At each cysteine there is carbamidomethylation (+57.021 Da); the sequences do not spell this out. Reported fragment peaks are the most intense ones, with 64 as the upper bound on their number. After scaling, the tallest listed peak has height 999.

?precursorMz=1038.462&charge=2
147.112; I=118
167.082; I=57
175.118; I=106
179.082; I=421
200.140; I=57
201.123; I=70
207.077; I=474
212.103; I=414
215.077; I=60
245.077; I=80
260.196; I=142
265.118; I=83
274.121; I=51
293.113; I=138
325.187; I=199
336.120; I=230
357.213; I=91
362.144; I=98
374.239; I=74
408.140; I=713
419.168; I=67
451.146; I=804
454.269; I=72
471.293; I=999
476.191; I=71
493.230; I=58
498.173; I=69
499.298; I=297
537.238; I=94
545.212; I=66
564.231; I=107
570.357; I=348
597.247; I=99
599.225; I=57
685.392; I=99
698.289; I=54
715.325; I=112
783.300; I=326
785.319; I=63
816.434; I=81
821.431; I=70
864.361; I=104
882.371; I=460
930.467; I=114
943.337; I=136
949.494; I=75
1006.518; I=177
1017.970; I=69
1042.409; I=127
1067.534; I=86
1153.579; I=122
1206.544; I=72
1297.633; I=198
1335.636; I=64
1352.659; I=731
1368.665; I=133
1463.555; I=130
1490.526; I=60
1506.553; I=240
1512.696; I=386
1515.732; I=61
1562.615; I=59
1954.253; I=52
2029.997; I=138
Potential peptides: {"(carb)-YEDICPSTHNMDVPNIK": "probable, 90%"}
Modifications: carbamylation on the N-terminus
Formula: C87H134N24O31S2
Calculated mass: 2074.9088 Da
Bond coverage: 14 of 16
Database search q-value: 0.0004
Measured neutral mass: 2074.909 Da
Order not fixed by the main ion series: P6-T8
Peak identities: 147.112 (y1) | 179.082 (a1) | 207.077 (b1) | 212.103 (PN internal) | 245.077 (ED internal) | 260.196 (y2) | 274.121 (IC internal) | 325.187 (PNI internal) | 336.120 (b2) | 357.213 (y3-NH3) | 374.239 (y3) | 451.146 (b3) | 454.269 (y4-NH3) | 471.293 (y4) | 498.173 (HNMD internal) | 537.238 (PSTHN internal) | 564.231 (b4) | 570.357 (y5) | 685.392 (y6) | 816.434 (y7) | 930.467 (y8) | 1067.534 (y9) | 1335.636 (y12-NH3) | 1352.659 (y12) | 1506.553 (b12) | 1512.696 (y13)

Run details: Sample species: Rattus norvegicus. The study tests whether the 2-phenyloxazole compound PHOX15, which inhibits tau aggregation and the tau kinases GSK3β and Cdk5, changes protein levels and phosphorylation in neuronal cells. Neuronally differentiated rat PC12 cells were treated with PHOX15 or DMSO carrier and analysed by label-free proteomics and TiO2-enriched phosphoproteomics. Peptides were produced with trypsin as the protease. Instrument: Q Exactive.